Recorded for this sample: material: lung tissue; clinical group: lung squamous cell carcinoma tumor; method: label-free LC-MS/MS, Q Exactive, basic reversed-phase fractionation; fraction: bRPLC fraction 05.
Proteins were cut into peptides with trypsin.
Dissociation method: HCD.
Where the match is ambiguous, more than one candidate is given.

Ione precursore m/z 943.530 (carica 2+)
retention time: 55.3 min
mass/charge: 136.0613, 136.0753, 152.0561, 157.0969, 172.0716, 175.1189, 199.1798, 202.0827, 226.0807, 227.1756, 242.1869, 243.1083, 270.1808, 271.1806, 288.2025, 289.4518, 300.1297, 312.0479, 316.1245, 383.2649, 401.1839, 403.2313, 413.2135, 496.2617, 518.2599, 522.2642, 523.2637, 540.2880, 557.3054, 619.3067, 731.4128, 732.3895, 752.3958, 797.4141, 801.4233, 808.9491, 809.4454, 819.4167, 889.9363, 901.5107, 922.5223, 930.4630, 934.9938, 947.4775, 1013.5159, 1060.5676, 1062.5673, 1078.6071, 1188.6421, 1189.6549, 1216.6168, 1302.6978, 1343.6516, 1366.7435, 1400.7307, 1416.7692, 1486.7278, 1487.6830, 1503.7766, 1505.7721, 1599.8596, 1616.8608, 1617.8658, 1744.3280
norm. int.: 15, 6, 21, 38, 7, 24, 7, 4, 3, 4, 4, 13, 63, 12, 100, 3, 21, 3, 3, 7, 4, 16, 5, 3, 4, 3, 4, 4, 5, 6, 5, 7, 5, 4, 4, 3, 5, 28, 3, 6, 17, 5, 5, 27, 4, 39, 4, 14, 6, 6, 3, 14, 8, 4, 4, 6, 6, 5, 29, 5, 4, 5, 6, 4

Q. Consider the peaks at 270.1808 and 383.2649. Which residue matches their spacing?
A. The step is 113.0841; leucine or isoleucine (L/I) has residue mass 113.0841 and matches it.

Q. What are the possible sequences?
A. [Carbamyl]-LIISNNKLQSLTDDLR [high]

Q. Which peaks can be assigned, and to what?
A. 288.2025 (y2), 270.1808 (b2), 1060.5676 (y9), 157.0969 (b1), 1503.7766 (y13), 819.4167 (y7), 947.4775 (y8), 175.1189 (y1), 922.5223 (b8-NH3), 403.2313 (y3), 1302.6978 (y11), 271.1806 (y2-NH3), 383.2649 (b3), 199.1798 (internal-II-CO), 732.3895 (y6), 1189.6549 (y10 iso1), 1486.7278 (y13-NH3), 1617.8658 (y14 iso1), 1188.6421 (y10), 619.3067 (y5), 1416.7692 (y12), 752.3958 (y13++), 1616.8608 (y14), 809.4454 (b7-NH3), 934.9938 (precursor-NH3++), 930.4630 (y8-NH3), 227.1756 (internal-II), 801.4233 (y7-H2O), 518.2599 (y4), 1599.8596 (y14-NH3), 202.0827 (internal-SN), 242.1869 (a2), 808.9491 (y14++), 522.2642 (y9-NH3++), 316.1245 (internal-SNN)